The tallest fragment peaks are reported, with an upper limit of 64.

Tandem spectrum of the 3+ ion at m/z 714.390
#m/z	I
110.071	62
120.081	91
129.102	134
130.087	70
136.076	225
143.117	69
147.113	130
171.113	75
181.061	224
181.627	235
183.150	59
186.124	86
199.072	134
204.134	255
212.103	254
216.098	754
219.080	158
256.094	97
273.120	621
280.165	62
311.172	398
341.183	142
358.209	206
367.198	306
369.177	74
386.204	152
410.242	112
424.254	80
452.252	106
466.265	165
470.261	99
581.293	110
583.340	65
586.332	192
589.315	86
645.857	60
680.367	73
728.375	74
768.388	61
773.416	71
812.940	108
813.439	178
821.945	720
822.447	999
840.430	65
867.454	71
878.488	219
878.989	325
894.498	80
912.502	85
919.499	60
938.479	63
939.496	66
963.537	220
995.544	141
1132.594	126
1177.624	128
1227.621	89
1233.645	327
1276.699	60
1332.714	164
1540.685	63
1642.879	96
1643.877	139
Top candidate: SQGILPNVVTHTTLVDVYGK
Estimated confidence: confident
Modifications: none | Molecular formula: C96H157N25O30 | Calculated mass: 2140.1528 Da | Share of listed intensity explained: 78% | Bonds covered: 16 of 19 | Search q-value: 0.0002 | Residues whose order the peaks leave open: S1-Q2, N7-V8, T13-L14
Annotation: y1 147.11, y2 204.13, y3 367.20, y4 466.27, y5 581.29, y6 680.37, y8 894.50, y9 995.54, y10 1132.59, y11 1233.65, y12 1332.71, y14(2+) 773.42, y15 1642.88, y15(2+) 821.95, y16(2+) 878.49, y18(2+) 963.54, b2 216.10, b3 273.12, b4 386.20, y1-H2O 129.10, y1-NH3 130.09, y2-H2O 186.12, y15-H2O(2+) 812.94, y15-NH3(2+) 813.44, b2-NH3 199.07, b3-NH3 256.09, b4-NH3 369.18, b17-H2O(2+) 878.99, a4 358.21, int GI-CO 143.12, int GI 171.11, int PN 212.10, int PNV 311.17, int PNVV 410.24, int LPNV 424.25, immonium H 110.07, immonium Y 136.08, y15(2+) 13C 822.45, y15 13C 1643.88

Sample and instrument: The sample was sourced from Arabidopsis thaliana. The sample: genotype: DCS3 overexpression (HA tag); treatment: immunoprecipitation bait DCS3 (HA tag). Peptides were generated by digestion with trypsin. The mass spectrometer used was Orbitrap Fusion, with HCD as the fragmentation method.